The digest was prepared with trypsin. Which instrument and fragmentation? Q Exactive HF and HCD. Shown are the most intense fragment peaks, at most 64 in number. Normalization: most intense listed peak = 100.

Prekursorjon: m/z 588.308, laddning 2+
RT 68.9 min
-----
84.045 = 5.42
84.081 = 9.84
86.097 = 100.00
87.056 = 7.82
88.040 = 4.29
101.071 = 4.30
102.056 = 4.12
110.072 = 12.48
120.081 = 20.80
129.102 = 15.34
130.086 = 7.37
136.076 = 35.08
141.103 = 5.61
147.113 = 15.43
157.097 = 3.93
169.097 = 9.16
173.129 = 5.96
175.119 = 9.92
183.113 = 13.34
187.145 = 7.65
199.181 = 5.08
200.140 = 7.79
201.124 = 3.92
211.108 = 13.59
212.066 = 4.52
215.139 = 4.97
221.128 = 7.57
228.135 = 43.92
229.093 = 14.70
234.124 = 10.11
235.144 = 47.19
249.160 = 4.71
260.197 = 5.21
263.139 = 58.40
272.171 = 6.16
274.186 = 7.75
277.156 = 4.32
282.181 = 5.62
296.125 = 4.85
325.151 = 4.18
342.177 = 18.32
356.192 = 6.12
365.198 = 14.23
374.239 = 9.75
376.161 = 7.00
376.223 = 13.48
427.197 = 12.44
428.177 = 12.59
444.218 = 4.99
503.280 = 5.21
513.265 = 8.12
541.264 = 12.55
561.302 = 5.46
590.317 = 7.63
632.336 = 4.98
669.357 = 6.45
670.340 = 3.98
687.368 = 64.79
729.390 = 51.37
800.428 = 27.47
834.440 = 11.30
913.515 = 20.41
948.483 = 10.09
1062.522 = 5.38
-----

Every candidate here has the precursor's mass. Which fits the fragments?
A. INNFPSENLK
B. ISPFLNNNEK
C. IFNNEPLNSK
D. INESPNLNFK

Option A, INNFPSENLK. Matched ions (b and y): 11 for A, 3 for B, 3 for C and 5 for D.

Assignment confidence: almost certain, 99%
Ion assignments: 86.097: imm(L/I), 687.368: y6, 228.135: b2, 120.081: imm(F), 342.177: b3, 147.113: y1, 129.102: y1-18, 211.108: b2-17, 428.177: int. PSEN, 541.264: int. PSENL, 834.440: y7, 948.483: y8, 84.081: imm(K-17), 374.239: y3, 87.056: imm(N), 200.140: a2, 590.317: y5, 130.086: y1-17, 376.161: int. NNF, 669.357: y6-18, 84.045: imm(E-18), 1062.522: y9, 503.280: y4, 260.197: y2, 325.151: b3-17, 102.056: imm(E), 670.340: y6-17
Further peaks fit a co-eluting peptide: VYIAPATGEVR, charge 2, m/z 588.33; its peaks: 175.119: y1, 263.139: b2, 274.186: y2, 376.223: b3, 561.302: y5, 632.336: y6, 729.390: y7, 800.428: y8, 913.515: y9